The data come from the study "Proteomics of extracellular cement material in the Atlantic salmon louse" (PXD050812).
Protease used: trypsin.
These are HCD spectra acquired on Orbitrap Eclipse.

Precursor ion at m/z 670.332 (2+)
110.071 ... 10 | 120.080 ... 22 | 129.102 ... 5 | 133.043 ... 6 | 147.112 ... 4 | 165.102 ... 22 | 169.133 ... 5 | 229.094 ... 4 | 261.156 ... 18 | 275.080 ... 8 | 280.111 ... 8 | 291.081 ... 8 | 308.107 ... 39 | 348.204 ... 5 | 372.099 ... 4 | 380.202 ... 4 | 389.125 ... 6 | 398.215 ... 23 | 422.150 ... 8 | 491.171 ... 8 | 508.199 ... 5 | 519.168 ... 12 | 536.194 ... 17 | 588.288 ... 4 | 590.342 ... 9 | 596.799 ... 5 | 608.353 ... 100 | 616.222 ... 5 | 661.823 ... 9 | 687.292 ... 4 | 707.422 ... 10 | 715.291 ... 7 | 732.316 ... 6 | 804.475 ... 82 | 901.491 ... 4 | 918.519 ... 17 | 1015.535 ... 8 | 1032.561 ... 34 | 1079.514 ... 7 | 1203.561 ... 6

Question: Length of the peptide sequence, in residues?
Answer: Its length is 12 residues.

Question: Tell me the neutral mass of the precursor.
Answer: Take the m/z, subtract 1.00728, multiply what remains by 2, and you get 1338.649 Da.

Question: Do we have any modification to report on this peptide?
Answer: Yes, namely carbamidomethylation on C2.

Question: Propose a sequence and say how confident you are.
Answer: {"FC[Carbamidomethyl]NNPVPLHGGK": "confident"}

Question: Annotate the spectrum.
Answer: 147.112 (y1+), 261.156 (y3+), 398.215 (y4+), 608.353 (y6+), 707.422 (y7+), 804.475 (y8+), 918.519 (y9+), 1032.561 (y10+), 596.799 (y11++), 308.107 (b2+), 422.150 (b3+), 536.194 (b4+), 732.316 (b6+), 1079.514 (b9+), 129.102 (y1-H2O+), 380.202 (y4-H2O+), 901.491 (y9-NH3+), 1015.535 (y10-NH3+), 588.288 (y11-NH3++), 519.168 (b4-NH3+), 616.222 (b5-NH3+), 715.291 (b6-NH3+), 280.111 (a2+), 508.199 (a4+), 661.823 (precursor-NH3++), 229.094 (NN internal), 275.080 (C[Carbamidomethyl]N internal), 348.204 (PLH internal), 389.125 (C[Carbamidomethyl]NN internal), 110.071 (imm H), 120.080 (imm F), 133.043 (imm C(cam))

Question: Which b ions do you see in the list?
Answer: b2, b3, b4, b6 and b9.

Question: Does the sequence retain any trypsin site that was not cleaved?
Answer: No missed sites.